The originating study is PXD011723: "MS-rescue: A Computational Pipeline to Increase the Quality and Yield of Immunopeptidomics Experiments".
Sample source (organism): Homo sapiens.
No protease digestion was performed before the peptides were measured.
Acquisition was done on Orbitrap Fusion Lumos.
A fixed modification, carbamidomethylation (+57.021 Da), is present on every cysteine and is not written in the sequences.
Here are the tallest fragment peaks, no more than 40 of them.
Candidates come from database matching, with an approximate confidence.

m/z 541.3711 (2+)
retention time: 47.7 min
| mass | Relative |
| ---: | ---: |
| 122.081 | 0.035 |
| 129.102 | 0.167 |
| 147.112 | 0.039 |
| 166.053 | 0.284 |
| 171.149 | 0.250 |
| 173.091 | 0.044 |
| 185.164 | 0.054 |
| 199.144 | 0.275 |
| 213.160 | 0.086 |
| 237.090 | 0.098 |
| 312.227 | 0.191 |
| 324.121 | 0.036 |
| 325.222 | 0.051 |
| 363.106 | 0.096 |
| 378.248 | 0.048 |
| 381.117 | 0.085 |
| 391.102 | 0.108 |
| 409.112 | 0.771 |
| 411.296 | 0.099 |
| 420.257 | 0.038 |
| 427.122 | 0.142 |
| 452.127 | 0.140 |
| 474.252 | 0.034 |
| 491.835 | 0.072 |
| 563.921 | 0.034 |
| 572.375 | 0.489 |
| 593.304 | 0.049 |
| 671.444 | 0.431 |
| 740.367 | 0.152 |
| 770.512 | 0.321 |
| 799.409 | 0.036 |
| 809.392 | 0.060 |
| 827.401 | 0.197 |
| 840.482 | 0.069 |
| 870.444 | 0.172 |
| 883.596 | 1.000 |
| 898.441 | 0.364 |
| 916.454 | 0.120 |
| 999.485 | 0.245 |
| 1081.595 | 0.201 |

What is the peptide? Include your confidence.
VVLVVPVKTK
Probability correct: 99%

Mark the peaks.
{"129.102": "y1-H2O", "147.112": "y1", "171.149": "a2", "185.164": "internal VL-CO", "199.144": "b2", "213.160": "internal VL", "312.227": "b3", "325.222": "internal PVK", "411.296": "b4", "491.835": "y9 2+", "572.375": "y5", "671.444": "y6", "770.512": "y7", "883.596": "y8"}